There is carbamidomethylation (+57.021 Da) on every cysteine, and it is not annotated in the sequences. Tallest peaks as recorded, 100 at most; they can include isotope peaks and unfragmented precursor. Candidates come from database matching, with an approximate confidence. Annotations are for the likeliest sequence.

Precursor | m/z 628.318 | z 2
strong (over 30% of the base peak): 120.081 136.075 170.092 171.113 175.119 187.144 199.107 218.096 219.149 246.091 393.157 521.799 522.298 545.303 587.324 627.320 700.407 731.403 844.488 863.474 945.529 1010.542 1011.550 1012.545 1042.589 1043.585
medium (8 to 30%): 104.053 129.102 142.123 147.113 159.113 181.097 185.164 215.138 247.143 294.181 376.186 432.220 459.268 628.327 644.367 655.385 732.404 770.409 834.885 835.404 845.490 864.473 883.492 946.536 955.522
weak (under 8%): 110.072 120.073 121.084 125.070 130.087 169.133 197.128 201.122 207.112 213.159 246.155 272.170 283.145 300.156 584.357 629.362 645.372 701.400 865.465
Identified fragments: y1 = 175.12; y2 = 246.16; y4 = 459.27; y5 = 587.32; y6 = 700.41; y7 = 863.47; y8 = 1010.54; b2 = 246.09; b3 = 393.16; a2 = 218.10; immonium M = 104.05; immonium F = 120.08; immonium Y = 136.08; immonium F iso1 = 121.08; y7 iso1 = 864.47; y8 iso1 = 1011.55; y8 iso2 = 1012.55
Potential peptides: {"NMFYLQNVAR": "high"}
Mods: none
Calculated monoisotopic mass: 1254.6179 Da
Backbone bonds with an ion: 7 of 9
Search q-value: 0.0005
Order not fixed by the main ion series: N1-M2, N7-V8
Likely interfering peptide: LTPTLSVLQER (2+, m/z 628.86): b2 = 215.14; y3 = 432.22; y4 = 545.30; y5 = 644.37; y6 = 731.40; y7 = 844.49; y8 = 945.53; y9 = 1042.59

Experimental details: Proteolysis: trypsin. Acquisition details: instrument Q Exactive HF, fragmentation HCD.